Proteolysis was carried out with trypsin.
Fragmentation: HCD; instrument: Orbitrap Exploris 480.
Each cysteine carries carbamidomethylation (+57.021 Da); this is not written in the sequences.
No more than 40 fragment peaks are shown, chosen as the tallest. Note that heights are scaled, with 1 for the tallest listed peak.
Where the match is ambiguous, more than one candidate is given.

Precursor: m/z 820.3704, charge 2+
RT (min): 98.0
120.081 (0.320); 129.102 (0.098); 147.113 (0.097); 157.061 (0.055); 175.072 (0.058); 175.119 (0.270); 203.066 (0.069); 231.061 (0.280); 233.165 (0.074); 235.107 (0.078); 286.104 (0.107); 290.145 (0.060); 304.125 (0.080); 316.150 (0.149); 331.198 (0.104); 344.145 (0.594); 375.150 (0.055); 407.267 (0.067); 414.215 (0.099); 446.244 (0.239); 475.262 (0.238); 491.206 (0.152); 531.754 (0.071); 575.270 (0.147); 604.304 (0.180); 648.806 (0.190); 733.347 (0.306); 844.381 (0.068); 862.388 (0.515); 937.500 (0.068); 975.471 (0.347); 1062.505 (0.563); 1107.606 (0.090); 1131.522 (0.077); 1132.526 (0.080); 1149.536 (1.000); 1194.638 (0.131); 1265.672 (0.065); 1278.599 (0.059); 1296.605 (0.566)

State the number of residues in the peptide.
Number of residues: 14.

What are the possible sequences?
DDIFSSLEEEGKDR, probability 0.90

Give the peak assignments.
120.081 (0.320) [imm(F)]; 129.102 (0.098) [n/a]; 147.113 (0.097) [n/a]; 157.061 (0.055) [int. SS-H2O]; 175.072 (0.058) [int. SS]; 175.119 (0.270) [y1+]; 203.066 (0.069) [a2+]; 231.061 (0.280) [b2+]; 233.165 (0.074) [n/a]; 235.107 (0.078) [int. FS]; 286.104 (0.107) [n/a]; 290.145 (0.060) [y2+]; 304.125 (0.080) [n/a]; 316.150 (0.149) [a3+]; 331.198 (0.104) [n/a]; 344.145 (0.594) [b3+]; 375.150 (0.055) [n/a]; 407.267 (0.067) [n/a]; 414.215 (0.099) [n/a]; 446.244 (0.239) [n/a]; 475.262 (0.238) [y4+]; 491.206 (0.152) [n/a]; 531.754 (0.071) [y9++]; 575.270 (0.147) [y10++]; 604.304 (0.180) [y5+]; 648.806 (0.190) [y11++]; 733.347 (0.306) [y6+]; 844.381 (0.068) [y7-H2O+]; 862.388 (0.515) [y7+]; 937.500 (0.068) [n/a]; 975.471 (0.347) [y8+]; 1062.505 (0.563) [y9+]; 1107.606 (0.090) [n/a]; 1131.522 (0.077) [y10-H2O+]; 1132.526 (0.080) [y10-H2O+ 13C]; 1149.536 (1.000) [y10+]; 1194.638 (0.131) [n/a]; 1265.672 (0.065) [n/a]; 1278.599 (0.059) [y11-H2O+]; 1296.605 (0.566) [y11+]

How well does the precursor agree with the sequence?
The error is -6.7 ppm relative to the theoretical m/z of 820.3759.

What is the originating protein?
Emerin (Emd, O08579), residues 137 to 150.